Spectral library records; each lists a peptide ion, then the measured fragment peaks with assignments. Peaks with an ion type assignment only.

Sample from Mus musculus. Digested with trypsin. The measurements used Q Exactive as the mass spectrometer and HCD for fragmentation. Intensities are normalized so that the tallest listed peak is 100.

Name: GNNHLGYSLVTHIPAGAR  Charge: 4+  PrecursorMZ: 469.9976
[
  136.07	100 Y immonium
  155.04	9 b2-17
  172.07	12 b2
  173.13	46 internal-SL-28
  175.12	14 y1
  201.12	10 internal-SL
  223.15	35 internal-HL-28
  236.14	56 y5^2+
  239.11	46 internal-TH
  251.15	19 internal-HL
  303.18	16 y3
  338.18	40 internal-VTH
  352.20	37 internal-THI
  361.20	11 y7^2+
  374.21	13 y4
  411.73	14 y8^2+
  423.18	17 b4
  451.26	18 internal-LVTH
  454.24	12 y5-17
  461.27	20 y9^2+
  508.26	10 a5
  517.80	11 y10^2+
  536.26	11 b5
  561.33	16 y11^2+
  576.25	13 b6-17
  584.35	94 y6
  593.28	15 b6
  721.40	42 y7
  822.45	46 y8
  825.37	13 b8-18
  843.37	13 b8
]
Est. probability: 0.99

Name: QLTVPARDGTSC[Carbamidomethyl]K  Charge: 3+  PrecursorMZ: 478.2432
[
  130.09	5 y1-17
  133.04	4 C(cam) immonium
  147.11	7 y1
  169.13	1 internal-VP-28
  173.13	22 internal-TV-28
  197.13	14 internal-VP
  201.12	4 internal-TV
  214.15	8 a2
  224.14	9 b2-18
  225.12	3 b2-17
  242.15	1 b2
  290.12	1 y2-17
  307.14	5 y2
  325.19	3 b3-18
  326.17	8 b3-17
  394.18	1 y3
  412.19	1 y7^2+
  424.25	2 b4-18
  440.22	1 internal-PARD
  447.71	3 y8^2+
  472.24	38 precursor-18^3+
  487.23	6 y9-18^2+
  496.23	100 y9^2+
  511.28	2 b10-18^2+
  545.77	12 y10^2+
  552.24	3 y5
  554.79	1 b11-18^2+
  596.29	15 y11^2+
  598.29	2 internal-PARDGT
  652.84	1 y12^2+
  894.41	2 y8
  973.45	2 y9-18
  991.46	20 y9
]
Est. probability: 0.99